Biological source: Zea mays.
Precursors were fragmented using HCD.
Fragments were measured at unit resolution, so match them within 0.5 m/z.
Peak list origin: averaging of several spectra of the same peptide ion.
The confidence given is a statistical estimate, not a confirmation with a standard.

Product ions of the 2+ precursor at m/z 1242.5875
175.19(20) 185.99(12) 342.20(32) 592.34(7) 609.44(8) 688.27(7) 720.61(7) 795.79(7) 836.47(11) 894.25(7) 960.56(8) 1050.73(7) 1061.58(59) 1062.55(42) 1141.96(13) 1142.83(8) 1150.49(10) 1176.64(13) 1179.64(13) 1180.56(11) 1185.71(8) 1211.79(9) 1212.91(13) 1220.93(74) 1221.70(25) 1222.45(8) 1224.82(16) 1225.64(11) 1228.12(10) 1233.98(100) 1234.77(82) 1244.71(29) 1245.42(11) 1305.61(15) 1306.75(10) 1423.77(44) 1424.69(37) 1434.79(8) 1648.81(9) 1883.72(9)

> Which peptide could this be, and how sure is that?
NARPYSFTLEEDTTSYGTYIR
ID confidence: secure, 99%
Other contenders: none found

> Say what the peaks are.
175.19: y1 | 185.99: b2 | 342.20: b3 | 592.34: y5-NH3 | 609.44: y5 | 836.47: b7 | 960.56: y8 | 1050.73: b9 | 1061.58: y9 | 1062.55: y9 13C | 1150.49: y19++ | 1176.64: y10 | 1179.64: b10 | 1180.56: b10 13C | 1185.71: y20++ | 1233.98: precursor-H2O++ | 1305.61: y11 | 1306.75: y11 13C | 1423.77: b12 | 1424.69: b12 13C | 1434.79: y12 | 1648.81: y14

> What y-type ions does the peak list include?
y1, y5, y8, y9, y10, y11, y12, y14, y19 and y20.

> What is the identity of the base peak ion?
It is precursor-H2O++ at m/z 1233.98: the whole peptide after loss of water.

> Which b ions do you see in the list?
b2, b3, b7, b9, b10 and b12.

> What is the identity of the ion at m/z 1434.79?
m/z 1434.79: y12, the last 12 residues (EEDTTSYGTYIR), charge 1+.